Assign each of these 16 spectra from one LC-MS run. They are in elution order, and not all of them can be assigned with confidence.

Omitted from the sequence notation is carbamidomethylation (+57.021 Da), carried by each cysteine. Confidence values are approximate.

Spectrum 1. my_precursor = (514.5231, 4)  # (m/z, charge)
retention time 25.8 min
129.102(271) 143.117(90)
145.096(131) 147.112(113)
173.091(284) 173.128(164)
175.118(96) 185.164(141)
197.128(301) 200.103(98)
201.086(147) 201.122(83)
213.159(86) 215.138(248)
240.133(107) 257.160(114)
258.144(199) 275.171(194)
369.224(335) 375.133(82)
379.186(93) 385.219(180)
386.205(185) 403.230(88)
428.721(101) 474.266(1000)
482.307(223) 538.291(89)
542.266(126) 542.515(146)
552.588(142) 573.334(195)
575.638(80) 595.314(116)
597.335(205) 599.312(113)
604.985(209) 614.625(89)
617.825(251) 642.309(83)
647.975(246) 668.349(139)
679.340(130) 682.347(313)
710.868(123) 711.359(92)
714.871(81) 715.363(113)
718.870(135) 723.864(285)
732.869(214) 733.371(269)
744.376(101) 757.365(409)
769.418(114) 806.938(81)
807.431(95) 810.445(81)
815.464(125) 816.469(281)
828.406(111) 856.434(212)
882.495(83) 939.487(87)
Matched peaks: 129.10 y1-H2O; 147.11 y1; 215.14 a2; 257.16 y2-H2O; 258.14 y2-NH3; 275.17 y2; 379.19 b7++; 385.22 y3-H2O; 386.21 y3-NH3; 403.23 y3; 474.27 y4; 538.29 y14+++; 573.33 y5; 604.99 y16+++; 617.83 b11-H2O++; 682.35 b12-H2O++; 732.87 b13-H2O++; 733.37 b13-H2O++ iso1; 757.37 b7; 769.42 y13-H2O++; 806.94 y14++
Best hit: ELAEGEKRLPEETVAQQK (good, 90%)
Modifications: none
Precursor mass error: -0.5 ppm
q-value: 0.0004
Probable co-eluting peptide: TAVCDIPPR, charge 2, m/z 514.76; its peaks: 173.09 b2; 175.12 y1; 369.22 y3; 482.31 y4; 597.34 y5; 856.43 y7

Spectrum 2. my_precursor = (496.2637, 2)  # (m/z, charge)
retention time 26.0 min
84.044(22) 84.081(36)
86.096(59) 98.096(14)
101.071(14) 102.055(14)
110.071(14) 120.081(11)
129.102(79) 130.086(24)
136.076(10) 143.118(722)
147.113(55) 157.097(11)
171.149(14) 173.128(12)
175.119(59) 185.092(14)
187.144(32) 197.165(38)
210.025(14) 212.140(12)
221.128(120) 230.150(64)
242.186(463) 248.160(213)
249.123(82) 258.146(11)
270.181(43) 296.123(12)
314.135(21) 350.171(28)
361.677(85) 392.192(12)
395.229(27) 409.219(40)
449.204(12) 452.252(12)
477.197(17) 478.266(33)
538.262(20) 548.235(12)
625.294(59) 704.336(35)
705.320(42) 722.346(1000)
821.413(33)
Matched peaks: nothing assigned
Best hit: unidentified

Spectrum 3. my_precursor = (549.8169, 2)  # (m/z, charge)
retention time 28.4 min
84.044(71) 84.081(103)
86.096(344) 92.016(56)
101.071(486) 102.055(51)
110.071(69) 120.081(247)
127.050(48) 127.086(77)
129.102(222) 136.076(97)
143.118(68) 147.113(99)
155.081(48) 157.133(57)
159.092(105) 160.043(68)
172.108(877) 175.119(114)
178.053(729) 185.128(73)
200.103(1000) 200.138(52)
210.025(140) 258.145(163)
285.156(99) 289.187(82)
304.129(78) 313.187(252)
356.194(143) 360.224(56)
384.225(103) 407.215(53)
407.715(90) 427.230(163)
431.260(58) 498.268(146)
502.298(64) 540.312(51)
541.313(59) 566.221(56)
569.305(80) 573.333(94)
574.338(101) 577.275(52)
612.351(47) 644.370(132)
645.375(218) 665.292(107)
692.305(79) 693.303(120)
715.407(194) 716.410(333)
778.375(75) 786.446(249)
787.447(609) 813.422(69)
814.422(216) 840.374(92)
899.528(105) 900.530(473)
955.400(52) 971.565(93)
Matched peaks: 84.04 imm. E-H2O; 84.08 imm. K-NH3; 86.10 imm. L/I; 102.06 imm. E; 129.10 y1-H2O; 147.11 y1; 200.14 y2-H2O; 289.19 y3; 360.22 y4; 541.31 precursor-NH3++; 716.41 y7; 787.45 y8; 900.53 y9
Best hit: PTIAEARAAAK (fair, 75%)

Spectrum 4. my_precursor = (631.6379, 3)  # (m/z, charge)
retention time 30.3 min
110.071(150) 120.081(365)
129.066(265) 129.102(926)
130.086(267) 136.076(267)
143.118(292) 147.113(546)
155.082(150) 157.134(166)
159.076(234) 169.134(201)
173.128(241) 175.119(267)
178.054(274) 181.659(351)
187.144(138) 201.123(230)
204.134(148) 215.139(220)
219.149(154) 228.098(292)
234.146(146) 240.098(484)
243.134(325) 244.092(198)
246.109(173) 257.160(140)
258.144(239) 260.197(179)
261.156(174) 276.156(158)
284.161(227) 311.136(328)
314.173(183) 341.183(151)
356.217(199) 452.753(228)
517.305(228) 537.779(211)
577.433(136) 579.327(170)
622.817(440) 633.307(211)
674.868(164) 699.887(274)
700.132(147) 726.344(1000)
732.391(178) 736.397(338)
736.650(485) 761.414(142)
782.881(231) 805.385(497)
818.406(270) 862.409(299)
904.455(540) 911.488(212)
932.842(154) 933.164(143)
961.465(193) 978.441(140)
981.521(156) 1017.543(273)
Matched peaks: 129.10 y1-H2O; 130.09 y1-NH3; 136.08 imm. Y; 147.11 y1; 240.10 b2-H2O; 257.16 y2-H2O; 258.14 y2-NH3; 311.14 b3-H2O; 633.31 y10++; 726.34 y12++; 782.88 y13++; 818.41 y14++
Best hit: EQAIGEYEDLRAENQK (good, 90%)
Modifications: none
Precursor mass error: +0.4 ppm
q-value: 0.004

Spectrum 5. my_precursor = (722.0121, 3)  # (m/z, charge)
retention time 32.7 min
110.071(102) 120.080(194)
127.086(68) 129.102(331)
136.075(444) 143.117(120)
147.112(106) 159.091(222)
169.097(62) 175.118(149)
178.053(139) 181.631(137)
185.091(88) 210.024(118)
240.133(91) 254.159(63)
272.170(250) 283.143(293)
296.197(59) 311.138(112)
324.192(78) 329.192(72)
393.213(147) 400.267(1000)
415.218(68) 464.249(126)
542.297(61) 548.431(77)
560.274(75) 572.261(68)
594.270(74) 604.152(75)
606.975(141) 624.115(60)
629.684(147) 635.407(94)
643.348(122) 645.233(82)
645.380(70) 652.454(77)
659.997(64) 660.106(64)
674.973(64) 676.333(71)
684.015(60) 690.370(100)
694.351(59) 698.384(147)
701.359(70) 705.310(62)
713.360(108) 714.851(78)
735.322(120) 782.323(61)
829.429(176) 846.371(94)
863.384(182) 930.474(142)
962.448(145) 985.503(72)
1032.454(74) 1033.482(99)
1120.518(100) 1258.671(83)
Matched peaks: 110.07 imm. H; 120.08 imm. F; 129.10 y1-H2O; 136.08 imm. Y; 147.11 y1; 159.09 imm. W; 283.14 a2; 311.14 b2; 400.27 y3; 415.22 y6++; 643.35 y5; 829.43 y6; 930.47 y7; 1032.45 b8
Best hit: YFLNHNDQTTTWQDPRK (good, 90%)
Modifications: none
Precursor mass error: +0.5 ppm
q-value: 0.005

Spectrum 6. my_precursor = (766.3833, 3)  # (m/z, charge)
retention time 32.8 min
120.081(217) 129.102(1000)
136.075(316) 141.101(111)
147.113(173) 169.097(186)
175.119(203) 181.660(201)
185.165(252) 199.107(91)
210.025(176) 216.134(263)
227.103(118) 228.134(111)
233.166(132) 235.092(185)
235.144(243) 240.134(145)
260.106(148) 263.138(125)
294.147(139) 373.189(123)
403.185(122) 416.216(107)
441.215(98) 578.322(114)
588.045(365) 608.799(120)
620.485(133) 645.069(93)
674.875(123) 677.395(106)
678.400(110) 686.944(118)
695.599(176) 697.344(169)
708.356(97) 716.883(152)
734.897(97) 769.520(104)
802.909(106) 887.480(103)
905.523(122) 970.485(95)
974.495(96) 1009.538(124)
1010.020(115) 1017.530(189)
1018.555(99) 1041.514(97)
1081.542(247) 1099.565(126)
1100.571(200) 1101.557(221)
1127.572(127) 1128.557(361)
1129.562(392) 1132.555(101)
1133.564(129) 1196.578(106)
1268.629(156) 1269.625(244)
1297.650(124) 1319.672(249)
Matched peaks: 120.08 imm. F; 129.10 y1-H2O; 147.11 y1; 199.11 b2-NH3; 216.13 b2; 294.15 y2; 373.19 b7++; 416.22 b4; 441.22 y3; 608.80 b11++; 1017.53 y9-CH4SO; 1041.51 y18++; 1081.54 y9; 1101.56 b10; 1132.56 y10-CH4SO; 1133.56 y10-CH4SO iso1; 1196.58 y10
Best hit: SKAELSEEKVDPTSQNLFM(ox)K (good, 90%)
Modifications: oxidation on M19
Precursor mass error: +1.0 ppm
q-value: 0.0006

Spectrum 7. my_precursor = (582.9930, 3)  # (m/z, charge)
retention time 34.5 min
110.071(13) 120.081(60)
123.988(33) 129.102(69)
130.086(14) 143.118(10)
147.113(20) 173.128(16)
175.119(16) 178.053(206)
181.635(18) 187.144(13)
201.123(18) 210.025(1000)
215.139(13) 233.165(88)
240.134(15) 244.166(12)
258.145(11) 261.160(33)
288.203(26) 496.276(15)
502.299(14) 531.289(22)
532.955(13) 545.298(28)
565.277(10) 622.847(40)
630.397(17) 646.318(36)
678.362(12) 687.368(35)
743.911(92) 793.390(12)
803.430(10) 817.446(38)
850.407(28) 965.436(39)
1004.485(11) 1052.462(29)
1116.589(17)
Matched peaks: 120.08 imm. F; 129.10 y1-H2O; 130.09 y1-NH3; 147.11 y1; 233.17 a2; 258.15 y2-NH3; 261.16 b2; 496.28 y12+++; 502.30 y4; 545.30 y13+++; 622.85 y10++; 630.40 y5; 678.36 y11-H2O++; 687.37 y11++; 743.91 y12++; 817.45 y13++; 1116.59 y9
Best hit: LFLEKDEEIKNLQK (firm, 99%)
Modifications: none
Precursor mass error: +0.5 ppm
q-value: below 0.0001

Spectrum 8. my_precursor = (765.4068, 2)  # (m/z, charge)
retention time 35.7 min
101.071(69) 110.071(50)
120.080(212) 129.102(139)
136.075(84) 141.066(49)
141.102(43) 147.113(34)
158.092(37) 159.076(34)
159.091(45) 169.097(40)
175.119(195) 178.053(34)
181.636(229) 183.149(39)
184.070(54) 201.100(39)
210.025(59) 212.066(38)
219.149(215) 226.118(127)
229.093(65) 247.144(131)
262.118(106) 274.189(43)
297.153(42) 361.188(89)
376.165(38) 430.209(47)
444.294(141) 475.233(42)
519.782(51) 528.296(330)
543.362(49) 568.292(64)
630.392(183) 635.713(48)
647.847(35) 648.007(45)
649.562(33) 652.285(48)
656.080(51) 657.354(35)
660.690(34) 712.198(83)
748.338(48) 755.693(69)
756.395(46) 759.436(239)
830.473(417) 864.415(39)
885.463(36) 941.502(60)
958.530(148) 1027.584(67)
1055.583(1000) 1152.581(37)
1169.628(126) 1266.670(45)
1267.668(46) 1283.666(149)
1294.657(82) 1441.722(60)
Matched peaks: 101.07 imm. Q; 120.08 imm. F; 158.09 y1-NH3; 175.12 y1; 201.10 int. NN-CO; 219.15 a2; 226.12 int. PQ; 229.09 int. NN; 247.14 b2; 262.12 int. FN; 274.19 y2; 297.15 int. PQA; 361.19 b3; 444.29 y4; 475.23 b4; 519.78 y10-NH3++; 528.30 y10++; 543.36 y5; 630.39 y6; 756.40 precursor-H2O++; 759.44 y7; 830.47 y8; 941.50 y9-NH3; 958.53 y9; 1055.58 y10; 1169.63 y11; 1283.67 y12
Best hit: VFNNPQAESVGIVR (firm, 99%)
Modifications: none
Precursor mass error: -0.5 ppm
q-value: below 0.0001

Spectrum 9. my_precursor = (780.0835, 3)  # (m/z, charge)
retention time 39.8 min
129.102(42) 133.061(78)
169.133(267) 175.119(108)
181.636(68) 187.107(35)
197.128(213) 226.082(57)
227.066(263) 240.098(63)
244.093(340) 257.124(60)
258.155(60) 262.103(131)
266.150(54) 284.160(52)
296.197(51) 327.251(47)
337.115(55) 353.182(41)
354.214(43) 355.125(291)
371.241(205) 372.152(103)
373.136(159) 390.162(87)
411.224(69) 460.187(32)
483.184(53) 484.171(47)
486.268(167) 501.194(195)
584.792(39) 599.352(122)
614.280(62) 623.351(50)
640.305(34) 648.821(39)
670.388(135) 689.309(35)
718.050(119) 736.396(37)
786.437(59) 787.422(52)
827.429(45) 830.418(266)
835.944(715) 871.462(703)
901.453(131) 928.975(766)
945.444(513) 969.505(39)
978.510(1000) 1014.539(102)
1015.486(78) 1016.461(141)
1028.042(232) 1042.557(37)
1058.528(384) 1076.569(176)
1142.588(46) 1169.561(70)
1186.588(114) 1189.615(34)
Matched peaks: 169.13 int. PV-CO; 175.12 y1; 187.11 b2; 197.13 int. PV; 266.15 b3-H2O; 284.16 b3; 296.20 int. PVV; 411.22 int. PVVD; 623.35 y11++; 718.05 y20+++; 787.42 y14++; 827.43 y15-NH3++; 835.94 y15++; 871.46 y16++; 928.98 y17++; 969.51 y18-H2O++; 978.51 y18++; 1028.04 y19++; 1076.57 y20++
Best hit: VSPVVDAPAQESSREQALSVLR (good, 90%)
Modifications: none
Precursor mass error: -0.1 ppm
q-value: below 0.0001

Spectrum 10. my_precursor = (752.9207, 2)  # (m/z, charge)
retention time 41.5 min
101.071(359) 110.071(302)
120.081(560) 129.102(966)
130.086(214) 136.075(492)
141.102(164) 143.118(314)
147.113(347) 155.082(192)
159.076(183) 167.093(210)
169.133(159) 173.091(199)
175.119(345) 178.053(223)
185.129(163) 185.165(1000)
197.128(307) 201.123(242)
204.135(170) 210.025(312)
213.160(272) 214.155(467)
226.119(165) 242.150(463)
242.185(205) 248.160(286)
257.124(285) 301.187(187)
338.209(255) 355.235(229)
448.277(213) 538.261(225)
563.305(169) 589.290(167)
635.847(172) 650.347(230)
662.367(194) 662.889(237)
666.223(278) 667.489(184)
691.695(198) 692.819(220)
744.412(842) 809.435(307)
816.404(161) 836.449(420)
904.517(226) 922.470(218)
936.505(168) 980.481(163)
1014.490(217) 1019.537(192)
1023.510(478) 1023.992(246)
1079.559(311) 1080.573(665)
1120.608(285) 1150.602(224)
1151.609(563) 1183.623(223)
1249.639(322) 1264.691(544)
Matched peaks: 101.07 a1; 175.12 y1; 214.16 a2; 242.15 b2; 338.21 b3-NH3; 355.24 b3; 650.35 y6; 744.41 precursor-NH3++; 836.45 y8; 1079.56 y11; 1150.60 y12
Best hit: QLLAGSVSVTSLSSR (good, 90%)
Modifications: none
Precursor mass error: +0.8 ppm
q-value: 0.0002

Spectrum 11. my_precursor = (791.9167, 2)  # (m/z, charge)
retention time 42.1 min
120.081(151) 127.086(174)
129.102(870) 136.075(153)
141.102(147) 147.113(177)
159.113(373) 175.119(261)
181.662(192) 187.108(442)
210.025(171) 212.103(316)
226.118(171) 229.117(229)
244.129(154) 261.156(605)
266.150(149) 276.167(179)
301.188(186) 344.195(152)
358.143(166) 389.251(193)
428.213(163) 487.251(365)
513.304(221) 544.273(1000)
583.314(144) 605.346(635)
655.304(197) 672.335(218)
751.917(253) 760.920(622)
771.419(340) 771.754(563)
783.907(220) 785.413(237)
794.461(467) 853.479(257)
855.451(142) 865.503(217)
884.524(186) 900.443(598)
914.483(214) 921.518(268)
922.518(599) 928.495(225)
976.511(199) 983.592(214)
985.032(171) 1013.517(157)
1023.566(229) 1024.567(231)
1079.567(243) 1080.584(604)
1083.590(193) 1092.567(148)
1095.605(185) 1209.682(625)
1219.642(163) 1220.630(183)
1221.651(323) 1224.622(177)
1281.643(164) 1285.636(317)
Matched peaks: 136.08 imm. Y; 159.11 a2; 175.12 y1; 187.11 b2; 276.17 y2; 389.25 y3; 921.52 y9; 1219.64 y13-CH4SO
Best hit: SVIGM(ox)GTGAGAYILTR (good, 90%)
Modifications: oxidation on M5
Precursor mass error: +0.2 ppm
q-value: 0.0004

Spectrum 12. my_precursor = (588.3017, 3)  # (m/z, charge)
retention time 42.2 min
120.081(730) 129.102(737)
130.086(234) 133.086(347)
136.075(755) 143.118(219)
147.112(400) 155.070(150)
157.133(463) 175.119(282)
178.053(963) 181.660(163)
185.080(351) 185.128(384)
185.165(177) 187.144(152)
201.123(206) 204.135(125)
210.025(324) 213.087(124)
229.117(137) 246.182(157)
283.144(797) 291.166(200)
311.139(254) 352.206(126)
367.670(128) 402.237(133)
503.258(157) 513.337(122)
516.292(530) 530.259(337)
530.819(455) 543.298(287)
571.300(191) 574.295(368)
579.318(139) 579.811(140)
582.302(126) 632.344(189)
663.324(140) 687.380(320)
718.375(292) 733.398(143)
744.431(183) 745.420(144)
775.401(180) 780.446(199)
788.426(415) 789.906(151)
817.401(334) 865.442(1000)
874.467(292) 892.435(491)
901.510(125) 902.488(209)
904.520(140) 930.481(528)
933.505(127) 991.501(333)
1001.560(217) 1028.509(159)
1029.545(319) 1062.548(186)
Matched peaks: 136.08 imm. Y; 175.12 y1; 503.26 y4; 574.30 y5; 579.32 y10++; 582.30 precursor-H2O+++; 687.38 y6; 788.43 y7; 901.51 y8
Best hit: QWYQQQLTLAQEAR (good, 90%)
Modifications: none
Precursor mass error: +1.9 ppm
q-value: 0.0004

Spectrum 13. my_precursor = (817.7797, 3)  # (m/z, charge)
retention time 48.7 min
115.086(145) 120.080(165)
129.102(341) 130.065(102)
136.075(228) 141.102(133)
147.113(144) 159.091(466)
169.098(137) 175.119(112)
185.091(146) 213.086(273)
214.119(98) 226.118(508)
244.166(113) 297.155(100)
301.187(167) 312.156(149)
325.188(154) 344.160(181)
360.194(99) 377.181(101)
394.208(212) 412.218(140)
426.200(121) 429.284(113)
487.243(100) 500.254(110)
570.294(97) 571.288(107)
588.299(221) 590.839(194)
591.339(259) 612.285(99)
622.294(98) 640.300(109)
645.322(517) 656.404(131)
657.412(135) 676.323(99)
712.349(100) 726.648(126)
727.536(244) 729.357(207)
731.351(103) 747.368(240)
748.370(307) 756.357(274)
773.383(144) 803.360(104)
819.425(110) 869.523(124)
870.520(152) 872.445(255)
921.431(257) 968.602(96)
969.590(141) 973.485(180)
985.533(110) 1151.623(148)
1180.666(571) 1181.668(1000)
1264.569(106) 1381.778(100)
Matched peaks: 120.08 imm. F; 129.10 y1-H2O; 141.10 a2; 147.11 y1; 169.10 b2; 244.17 y2; 297.16 int. APQ; 301.19 y3; 312.16 int. PDV; 325.19 int. PQV; 412.22 int. PQVS; 426.20 int. PDVN; 429.28 y4; 571.29 b6-H2O; 590.84 y11++; 591.34 y11++ iso1; 656.40 y6; 676.32 b7; 729.36 b8-H2O; 747.37 b8; 869.52 y8; 968.60 y9; 1180.67 y11
Best hit: APSFSVSAPQVSIPDVNVNLKGPK (good, 90%)
Modifications: none
Precursor mass error: +0.1 ppm
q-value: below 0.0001

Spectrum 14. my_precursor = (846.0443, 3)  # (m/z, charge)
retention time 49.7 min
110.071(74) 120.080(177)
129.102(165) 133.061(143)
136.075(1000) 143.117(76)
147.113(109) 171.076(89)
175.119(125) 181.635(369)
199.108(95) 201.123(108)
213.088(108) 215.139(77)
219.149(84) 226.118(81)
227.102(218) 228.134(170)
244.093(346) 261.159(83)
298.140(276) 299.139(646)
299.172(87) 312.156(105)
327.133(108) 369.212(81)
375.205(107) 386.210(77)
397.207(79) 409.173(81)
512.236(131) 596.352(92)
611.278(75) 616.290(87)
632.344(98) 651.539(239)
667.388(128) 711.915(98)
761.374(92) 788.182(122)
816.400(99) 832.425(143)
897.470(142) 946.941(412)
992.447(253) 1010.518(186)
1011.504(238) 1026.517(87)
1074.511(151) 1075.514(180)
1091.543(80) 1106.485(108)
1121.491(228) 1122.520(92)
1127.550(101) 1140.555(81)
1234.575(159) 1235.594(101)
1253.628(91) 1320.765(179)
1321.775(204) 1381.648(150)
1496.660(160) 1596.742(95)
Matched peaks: 120.08 imm. F; 129.10 y1-H2O; 136.08 imm. Y; 147.11 y1; 298.14 int. PEA; 299.14 a2; 327.13 b2; 397.21 int. PEAV; 512.24 int. PEAVD; 632.34 y5; 761.37 y6; 832.43 y7; 946.94 y16++; 992.45 y8; 1121.49 y9; 1234.58 y10; 1381.65 y11; 1496.66 y12
Best hit: YYSTEPEAVDFLECAEEAREK (firm, 99%)
Modifications: only the fixed ones
Precursor mass error: -0.0 ppm
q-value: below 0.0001

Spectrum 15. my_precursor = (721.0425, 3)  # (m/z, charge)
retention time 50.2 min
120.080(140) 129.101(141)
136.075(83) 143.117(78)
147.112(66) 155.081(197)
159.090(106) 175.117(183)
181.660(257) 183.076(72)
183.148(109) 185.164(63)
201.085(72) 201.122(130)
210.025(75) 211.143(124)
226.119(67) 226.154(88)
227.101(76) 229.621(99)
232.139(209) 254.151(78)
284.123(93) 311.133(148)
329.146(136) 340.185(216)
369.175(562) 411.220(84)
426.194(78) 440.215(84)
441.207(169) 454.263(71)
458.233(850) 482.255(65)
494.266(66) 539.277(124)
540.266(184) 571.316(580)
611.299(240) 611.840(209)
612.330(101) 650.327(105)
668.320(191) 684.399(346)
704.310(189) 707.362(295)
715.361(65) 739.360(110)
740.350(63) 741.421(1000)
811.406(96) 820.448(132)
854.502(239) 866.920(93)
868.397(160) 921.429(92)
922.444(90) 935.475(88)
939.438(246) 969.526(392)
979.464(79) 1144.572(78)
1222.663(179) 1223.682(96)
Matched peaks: 155.08 int. PG; 175.12 y1; 183.08 b2-H2O; 183.15 int. PL-CO; 201.09 b2; 211.14 int. PL; 226.12 int. QP; 227.10 int. PE; 229.62 y4++; 232.14 y2; 284.12 int. PEG; 311.13 b3-H2O; 329.15 b3; 340.19 int. PLE; 369.18 int. AEAP; 411.22 int. PLEA; 426.19 b4; 441.21 y4-NH3; 458.23 y4; 482.26 int. PGVDL; 539.28 b5; 540.27 int. PLEAE; 571.32 y5; 611.30 int. PLEAEA; 611.84 y12++; 668.32 b6; 684.40 y6; 715.36 precursor-NH3+++; 739.36 b7; 741.42 y7; 854.50 y8; 868.40 b8; 921.43 b9-H2O; 939.44 b9; 969.53 y9; 1222.66 y12
Best hit: EAQPLEAEAPGVDLGILPEGR (firm, 99%)
Modifications: none
Precursor mass error: -0.3 ppm
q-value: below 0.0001

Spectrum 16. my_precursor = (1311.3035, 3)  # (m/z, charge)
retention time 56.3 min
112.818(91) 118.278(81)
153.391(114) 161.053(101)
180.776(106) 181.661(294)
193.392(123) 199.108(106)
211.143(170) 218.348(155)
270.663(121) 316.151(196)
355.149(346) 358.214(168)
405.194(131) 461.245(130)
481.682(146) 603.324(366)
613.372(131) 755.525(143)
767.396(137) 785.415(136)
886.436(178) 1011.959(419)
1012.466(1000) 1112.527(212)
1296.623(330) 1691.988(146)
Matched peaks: 316.15 b3; 358.21 int. PLF; 461.25 y5; 603.32 y7; 613.37 int. PLFLAA; 767.40 b7-H2O; 785.42 b7; 886.44 y10; 1011.96 y21++; 1012.47 y21++ iso1; 1112.53 y12; 1296.62 y14
Best hit: SVELDQLPEQPLFLAAASPPCPSTSPSPEPADAAAGASR (tentative, 60%)

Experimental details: The sample originates from Mus musculus. The sample: material: keratinocytes; genotype: Cre-inducible TurboID-MAP3K1 transgenic. Proteolysis was carried out with trypsin. The mass spectrometer used was Orbitrap Eclipse, with HCD as the fragmentation method.